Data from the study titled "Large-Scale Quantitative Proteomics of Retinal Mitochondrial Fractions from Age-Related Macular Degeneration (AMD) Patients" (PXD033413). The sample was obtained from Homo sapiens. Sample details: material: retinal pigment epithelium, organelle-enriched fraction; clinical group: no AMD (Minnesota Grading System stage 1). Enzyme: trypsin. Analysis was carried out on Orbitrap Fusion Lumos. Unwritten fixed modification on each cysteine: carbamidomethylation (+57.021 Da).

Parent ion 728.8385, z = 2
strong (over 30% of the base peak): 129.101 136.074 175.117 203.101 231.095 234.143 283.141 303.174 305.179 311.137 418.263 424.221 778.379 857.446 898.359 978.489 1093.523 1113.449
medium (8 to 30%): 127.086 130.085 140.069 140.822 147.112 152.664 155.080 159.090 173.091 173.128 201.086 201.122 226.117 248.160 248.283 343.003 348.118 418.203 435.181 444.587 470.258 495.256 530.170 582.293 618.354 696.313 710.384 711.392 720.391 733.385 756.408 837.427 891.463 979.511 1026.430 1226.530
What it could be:
1) EAYDSLCTSGVVR, 0.99
Mods: only the fixed ones; Calculated mass: 1455.6664 Da; Intensity explained: 25%; Bond coverage: 7 of 12; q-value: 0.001; Precursor neutral mass: 1455.662 Da; Residues whose order the peaks leave open: E1-A2, T8-V12
Ions assigned:
  136.074 imm. Y
  173.091 a2
  175.117 y1
  201.086 b2
  618.354 y6
  778.379 y7
  891.463 y8
  978.489 y9
  1093.523 y10